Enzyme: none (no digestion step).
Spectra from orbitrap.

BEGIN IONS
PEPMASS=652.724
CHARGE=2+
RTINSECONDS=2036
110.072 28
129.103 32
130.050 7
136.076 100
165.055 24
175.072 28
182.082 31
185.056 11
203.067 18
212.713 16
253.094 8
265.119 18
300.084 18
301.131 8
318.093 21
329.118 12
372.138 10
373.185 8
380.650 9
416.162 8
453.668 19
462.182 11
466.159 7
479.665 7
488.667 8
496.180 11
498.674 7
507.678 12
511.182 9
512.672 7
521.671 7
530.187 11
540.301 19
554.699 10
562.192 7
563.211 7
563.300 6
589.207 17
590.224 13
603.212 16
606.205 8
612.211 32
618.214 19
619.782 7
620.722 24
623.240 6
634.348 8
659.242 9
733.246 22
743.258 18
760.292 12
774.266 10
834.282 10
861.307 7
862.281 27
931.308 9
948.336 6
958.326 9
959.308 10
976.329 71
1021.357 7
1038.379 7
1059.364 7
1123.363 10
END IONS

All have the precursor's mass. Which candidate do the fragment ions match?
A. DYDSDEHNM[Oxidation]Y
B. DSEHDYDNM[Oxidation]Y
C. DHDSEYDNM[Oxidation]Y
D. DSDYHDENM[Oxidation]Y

The answer is D. b and y ions matched: 7 for A, 8 for B, 8 for C and 11 for D.

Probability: 99%
Ions assigned: 110.072 [H immonium]; 136.076 [Y immonium]; 175.072 [a2]; 182.082 [y1]; 185.056 [b2-H2O]; 203.067 [b2]; 253.094 [internal-HD]; 265.119 [y2-CH4SO]; 300.084 [b3-H2O]; 301.131 [internal-YH]; 318.093 [b3]; 329.118 [y2]; 479.665 [b8-H2O^2+]; 488.667 [b8^2+]; 496.180 [internal-HDEN]; 562.192 [b9^2+]; 590.224 [a5]; 618.214 [b5]; 620.722 [prec-CH4SO^2+]; 733.246 [b6]; 760.292 [y6-CH4SO]; 862.281 [b7]; 948.336 [a8]; 958.326 [b8-H2O]; 959.308 [b8-NH3]; 976.329 [b8]; 1038.379 [y8-CH4SO]; 1059.364 [b9-CH4SO]; 1123.363 [b9]